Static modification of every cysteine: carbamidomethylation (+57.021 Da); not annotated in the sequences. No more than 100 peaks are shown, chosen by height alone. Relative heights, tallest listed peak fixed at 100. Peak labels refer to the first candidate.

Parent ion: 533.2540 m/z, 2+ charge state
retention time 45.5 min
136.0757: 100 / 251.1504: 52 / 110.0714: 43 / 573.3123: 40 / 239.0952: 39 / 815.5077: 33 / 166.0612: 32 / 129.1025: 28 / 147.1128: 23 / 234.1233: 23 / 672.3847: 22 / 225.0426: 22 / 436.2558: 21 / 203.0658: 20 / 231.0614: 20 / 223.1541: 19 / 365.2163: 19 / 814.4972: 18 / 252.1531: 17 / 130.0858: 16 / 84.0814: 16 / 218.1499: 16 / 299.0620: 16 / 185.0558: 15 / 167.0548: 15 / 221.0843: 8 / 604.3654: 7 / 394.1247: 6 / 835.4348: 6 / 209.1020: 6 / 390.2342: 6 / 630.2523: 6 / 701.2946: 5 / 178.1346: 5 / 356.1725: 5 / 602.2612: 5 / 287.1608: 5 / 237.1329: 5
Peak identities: y1 +K 147.1128; y2 +A 218.1499; y3 +F 365.2163; y4 +A 436.2558; y5 +H 573.3123; y5²⁺ 287.1608; y6 +V 672.3847; b2 +DD 231.0614; b3 +Y 394.1247; b5 +VH 630.2523; b6 +A 701.2946; y1-H2O 129.1025; y1-NH3 130.0858; a2 203.0658; a5 602.2612; internal HA 209.1020; internal VH 237.1329; internal HAF 356.1725; imm(K-NH3) 84.0814; imm(H) 110.0714; imm(Y) 136.0757
Peptide: DDYVHAFAK (very strong, 99%)
Modified residues: none
Elemental formula: C49H68N12O15
Backbone bonds with an ion: 7 of 8
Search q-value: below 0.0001
Observed mass: 1064.493 Da
Residues the ladder does not order: none

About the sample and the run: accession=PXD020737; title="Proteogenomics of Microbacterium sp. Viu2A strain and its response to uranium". Organism: Microbacterium sp. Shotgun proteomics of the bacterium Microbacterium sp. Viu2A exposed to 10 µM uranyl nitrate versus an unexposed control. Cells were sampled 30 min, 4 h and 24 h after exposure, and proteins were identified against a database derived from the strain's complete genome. Recorded for this sample: strain: Viu2A. The sample was digested using trypsin. Data were collected on Q Exactive HF.